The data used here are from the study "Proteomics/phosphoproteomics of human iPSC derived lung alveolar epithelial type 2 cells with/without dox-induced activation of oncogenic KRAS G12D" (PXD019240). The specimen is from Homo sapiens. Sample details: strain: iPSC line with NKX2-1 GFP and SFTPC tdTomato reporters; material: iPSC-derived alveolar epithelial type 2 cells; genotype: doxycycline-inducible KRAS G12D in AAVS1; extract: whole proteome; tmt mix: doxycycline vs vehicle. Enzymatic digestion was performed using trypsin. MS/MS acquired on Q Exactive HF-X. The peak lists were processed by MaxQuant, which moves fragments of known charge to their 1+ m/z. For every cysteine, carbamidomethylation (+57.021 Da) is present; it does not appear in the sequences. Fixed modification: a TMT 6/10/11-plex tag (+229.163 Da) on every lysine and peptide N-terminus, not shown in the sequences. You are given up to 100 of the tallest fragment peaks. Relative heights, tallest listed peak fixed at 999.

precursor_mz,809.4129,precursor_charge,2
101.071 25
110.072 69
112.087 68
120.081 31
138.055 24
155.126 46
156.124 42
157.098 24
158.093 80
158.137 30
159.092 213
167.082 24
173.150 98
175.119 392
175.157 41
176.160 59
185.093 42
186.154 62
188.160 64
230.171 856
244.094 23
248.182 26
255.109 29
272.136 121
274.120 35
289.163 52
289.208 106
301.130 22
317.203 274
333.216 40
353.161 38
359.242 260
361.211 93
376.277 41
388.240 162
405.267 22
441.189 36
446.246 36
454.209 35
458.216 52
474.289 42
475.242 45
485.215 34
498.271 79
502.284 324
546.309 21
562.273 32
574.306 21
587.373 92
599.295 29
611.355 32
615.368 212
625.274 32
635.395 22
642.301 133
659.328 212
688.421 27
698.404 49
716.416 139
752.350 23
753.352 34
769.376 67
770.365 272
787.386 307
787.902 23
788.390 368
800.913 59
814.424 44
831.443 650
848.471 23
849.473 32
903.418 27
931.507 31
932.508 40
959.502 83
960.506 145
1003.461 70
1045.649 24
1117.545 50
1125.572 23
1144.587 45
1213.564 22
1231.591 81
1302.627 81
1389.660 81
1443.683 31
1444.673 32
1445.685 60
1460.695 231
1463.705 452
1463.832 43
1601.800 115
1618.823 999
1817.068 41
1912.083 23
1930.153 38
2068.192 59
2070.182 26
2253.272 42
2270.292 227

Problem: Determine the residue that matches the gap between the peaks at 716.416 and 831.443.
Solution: Here the gap is 115.027, a match for aspartate (D) with its residue mass of 115.027.

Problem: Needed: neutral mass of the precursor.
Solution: 1616.811 Da, found by subtracting 1.00728 from the m/z and multiplying the difference by 2.

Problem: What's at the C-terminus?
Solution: R (arginine).

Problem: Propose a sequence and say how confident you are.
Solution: SANLTDQPSWNR (very strong)

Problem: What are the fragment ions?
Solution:
  175.119 y1
  289.163 y2
  475.242 y3
  562.273 y4
  659.328 y5
  787.386 y6
  1003.461 y8
  317.203 b1
  388.240 b2
  502.284 b3
  615.368 b4
  716.416 b5
  831.443 b6
  959.502 b7
  158.093 y1-NH3
  272.136 y2-NH3
  458.216 y3-NH3
  642.301 y5-NH3
  769.376 y6-H2O
  770.365 y6-NH3
  1213.564 y10-NH3
  698.404 b5-H2O
  814.424 b6-NH3
  1125.572 b9-H2O
  289.208 a1
  474.289 a3
  587.373 a4
  688.421 a5
  931.507 a7
  157.098 internal-PS-CO
  167.082 internal-PS-H2O
  185.093 internal-PS
  244.094 internal-DQ
  274.120 internal-SW
  301.130 internal-WN
  485.215 internal-PSWN
  101.071 imm(Q)
  112.087 imm(R-NH3)
  159.092 imm(W)
  230.171 tag ion

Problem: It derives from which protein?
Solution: Homeobox protein Meis1 (MEIS1, O00470), residues 204 to 215.

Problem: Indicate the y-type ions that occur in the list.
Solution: y1, y2, y3, y4, y5, y6 and y8.

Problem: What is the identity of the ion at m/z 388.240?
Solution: What appears at m/z 388.240 is b2, namely the first 2 residues (SA), charge 1+.

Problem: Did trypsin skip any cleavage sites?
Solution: The peptide contains none.